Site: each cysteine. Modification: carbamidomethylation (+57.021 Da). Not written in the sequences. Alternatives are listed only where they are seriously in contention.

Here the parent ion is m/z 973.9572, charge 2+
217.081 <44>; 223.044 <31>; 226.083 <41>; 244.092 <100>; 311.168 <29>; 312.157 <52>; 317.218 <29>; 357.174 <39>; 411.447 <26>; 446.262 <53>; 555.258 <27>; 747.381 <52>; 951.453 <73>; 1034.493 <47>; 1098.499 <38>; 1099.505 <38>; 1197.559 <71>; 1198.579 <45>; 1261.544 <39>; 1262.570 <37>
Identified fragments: 317.22: y3 +AVK, 446.26: y4 +E, 747.38: y7 +TEA, 1098.50: y10 +M(ox)GF, 244.09: b2 +EN, 357.17: b3 +I, 226.08: b2-H2O, 1099.51: y10 iso1
Rank 1: ENIDTLYM(ox)GFTEAEAVK, 90%
Mods: oxidation on M8
Molecular formula: C85H131N19O31S
Monoisotopic mass: 1945.8979 Da
Measured neutral mass: 1945.900 Da
Order not shown by the fragments: E1-N2, D4-Y7, M8-F10, T11-A13, A15-K17

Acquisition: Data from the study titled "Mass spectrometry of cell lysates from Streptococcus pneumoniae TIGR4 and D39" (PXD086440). The study covers Streptococcus pneumoniae TIGR4 and Streptococcus pneumoniae D39. Sample details: strain: D39; genotype: wild type; material: cell lysate; extract: size-exclusion fractions 4-5, >10 kDa, SDS-PAGE band. Proteolytic enzyme: trypsin. Note that the instrument was Q Exactive HF.